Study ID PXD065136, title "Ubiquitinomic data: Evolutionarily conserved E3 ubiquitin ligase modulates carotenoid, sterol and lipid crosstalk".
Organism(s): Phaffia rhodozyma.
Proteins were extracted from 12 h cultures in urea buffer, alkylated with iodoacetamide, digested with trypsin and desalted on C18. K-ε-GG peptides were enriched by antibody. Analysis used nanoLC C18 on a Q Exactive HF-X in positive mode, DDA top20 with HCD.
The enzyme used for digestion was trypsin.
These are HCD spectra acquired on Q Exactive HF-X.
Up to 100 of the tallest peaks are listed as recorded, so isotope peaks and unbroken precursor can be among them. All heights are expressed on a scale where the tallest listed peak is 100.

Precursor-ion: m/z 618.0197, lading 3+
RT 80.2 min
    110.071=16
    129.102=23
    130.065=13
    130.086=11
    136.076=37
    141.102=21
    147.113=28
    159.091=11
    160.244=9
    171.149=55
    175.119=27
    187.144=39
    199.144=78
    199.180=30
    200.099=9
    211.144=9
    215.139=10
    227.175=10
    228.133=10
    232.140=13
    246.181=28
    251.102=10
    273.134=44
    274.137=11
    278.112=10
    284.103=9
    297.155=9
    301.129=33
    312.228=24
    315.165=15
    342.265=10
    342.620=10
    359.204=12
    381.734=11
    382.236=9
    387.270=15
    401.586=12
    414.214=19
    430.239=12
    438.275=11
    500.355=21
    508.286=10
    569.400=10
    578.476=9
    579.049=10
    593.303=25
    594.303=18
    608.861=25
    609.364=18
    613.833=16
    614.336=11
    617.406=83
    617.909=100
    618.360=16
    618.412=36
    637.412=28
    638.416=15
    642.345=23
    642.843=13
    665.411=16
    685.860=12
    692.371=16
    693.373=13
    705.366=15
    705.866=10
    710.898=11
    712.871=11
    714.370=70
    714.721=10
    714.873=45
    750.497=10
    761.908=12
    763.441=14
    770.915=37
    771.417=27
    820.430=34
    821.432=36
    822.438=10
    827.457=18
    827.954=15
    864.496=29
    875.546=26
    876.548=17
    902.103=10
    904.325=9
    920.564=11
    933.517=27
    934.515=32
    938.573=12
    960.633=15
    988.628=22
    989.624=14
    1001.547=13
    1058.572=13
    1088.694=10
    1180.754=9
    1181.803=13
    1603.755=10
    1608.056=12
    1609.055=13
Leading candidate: VVIIGSGPAGHTAAIYLGR, very strong, 99%
Monoisotopic mass: 1851.0367 Da | Precursor error: +0.3 ppm | Share of listed intensity explained: 33% | Protein: Thioredoxin reductase (A0A0F7SW89) | Protein positions: 33-51 | Protein's organism: Phaffia rhodozyma | Neutral mass: 1851.037 Da
Ion assignments:
| m/z | ion |
|---|---|
| 175.119 | y1 |
| 232.140 | y2 |
| 508.286 | y4 |
| 763.441 | y7 |
| 864.496 | y8 |
| 1001.547 | y9 |
| 1058.572 | y10 |
| 613.833 | y12^2+ |
| 642.345 | y13^2+ |
| 685.860 | y14^2+ |
| 714.370 | y15^2+ |
| 770.915 | y16^2+ |
| 827.457 | y17^2+ |
| 199.144 | b2 |
| 312.228 | b3 |
| 705.366 | y15-H2O^2+ |
| 761.908 | y16-H2O^2+ |
| 171.149 | a2 |
| 315.165 | int IGSG |
| 110.071 | immonium H |
| 136.076 | immonium Y |
| 614.336 | y12^2+ 13C |
| 642.843 | y13^2+ 13C |
| 705.866 | y15-H2O^2+ 13C |
| 714.873 | y15^2+ 13C |
| 771.417 | y16^2+ 13C |
| 827.954 | y17^2+ 13C |
Likely also present: GRLPQIPLIVK, 2+, precursor 617.41. Ions: y1 147.113, y2 246.181, y5 569.400, b6 665.411, b8 875.546, b9 988.628